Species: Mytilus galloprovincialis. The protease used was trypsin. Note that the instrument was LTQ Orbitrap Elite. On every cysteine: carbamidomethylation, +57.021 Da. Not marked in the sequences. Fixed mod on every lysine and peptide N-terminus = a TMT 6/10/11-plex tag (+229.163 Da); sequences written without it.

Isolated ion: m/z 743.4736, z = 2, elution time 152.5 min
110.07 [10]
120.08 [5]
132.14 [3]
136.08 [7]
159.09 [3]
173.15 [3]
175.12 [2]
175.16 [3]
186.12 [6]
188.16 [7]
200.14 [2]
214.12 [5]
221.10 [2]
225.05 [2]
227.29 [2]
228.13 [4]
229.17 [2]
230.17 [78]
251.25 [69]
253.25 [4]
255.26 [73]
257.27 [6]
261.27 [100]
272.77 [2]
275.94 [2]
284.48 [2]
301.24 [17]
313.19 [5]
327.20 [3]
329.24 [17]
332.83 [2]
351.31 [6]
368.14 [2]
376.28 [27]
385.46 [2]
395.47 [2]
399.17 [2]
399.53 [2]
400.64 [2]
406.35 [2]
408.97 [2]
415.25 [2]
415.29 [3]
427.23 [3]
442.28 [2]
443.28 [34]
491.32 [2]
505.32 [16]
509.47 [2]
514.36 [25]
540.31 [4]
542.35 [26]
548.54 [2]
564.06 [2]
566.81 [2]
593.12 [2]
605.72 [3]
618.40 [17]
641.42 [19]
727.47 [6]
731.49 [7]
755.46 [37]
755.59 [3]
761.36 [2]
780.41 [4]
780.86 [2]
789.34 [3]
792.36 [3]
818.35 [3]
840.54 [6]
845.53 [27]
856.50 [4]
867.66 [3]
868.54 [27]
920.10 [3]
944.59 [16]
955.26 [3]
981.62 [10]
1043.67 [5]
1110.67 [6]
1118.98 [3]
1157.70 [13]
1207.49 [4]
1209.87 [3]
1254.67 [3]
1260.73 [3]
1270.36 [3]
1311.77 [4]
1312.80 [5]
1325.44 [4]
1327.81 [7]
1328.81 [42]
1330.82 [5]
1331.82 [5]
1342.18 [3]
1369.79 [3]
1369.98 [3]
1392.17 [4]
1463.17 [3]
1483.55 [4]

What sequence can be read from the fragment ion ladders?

The precursor m/z of 743.4736 at charge 2+ translates to a neutral mass of 1484.933 Da.

Series: y; read from: C-terminus; start: water plus a proton (19.018):
y1 376.28: +357.26 = K(+229.16)
y2 505.32: +129.04 = E
y3 618.40: +113.08 = L/I
y4 731.49: +113.09 = L/I
y5 845.53: +114.04 = N
y6 944.59: +99.06 = V
y7 1043.67: +99.08 = V
y8 1157.70: +114.03 = N
Last y ion to whole peptide (MH+): 328.24 = V with the terminal +229.16

b series, N-terminal residue first, counted from a proton (1.007):
b1 329.24: +328.23 = V with the terminal +229.16
b2 443.28: +114.04 = N
b3 542.35: +99.07 = V
b4 641.42: +99.07 = V
b5 755.46: +114.04 = N
b6 868.54: +113.08 = L/I
b7 981.62: +113.08 = L/I
b8 1110.67: +129.05 = E
Last b ion to whole peptide (MH+, less water): 357.26 = K(+229.16)

Matched to VNVVNLIEK, 1484.933 Da calc. The steps do not tell L from I, so the letters chosen there are not shown by the ladders.

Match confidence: 0.99
Peaks accounted for: 230.17: intact tag | 301.24: a1 | 313.19: int NVV | 327.20: int VNL | 329.24: b1 | 376.28: y1 | 415.29: a2 | 427.23: int NVVN | 443.28: b2 | 505.32: y2 | 514.36: a3 | 542.35: b3 | 618.40: y3 | 641.42: b4 | 727.47: a5 | 731.49: y4 | 755.46: b5 | 840.54: a6 | 845.53: y5 | 868.54: b6 | 944.59: y6 | 981.62: b7 | 1043.67: y7 | 1110.67: b8 | 1157.70: y8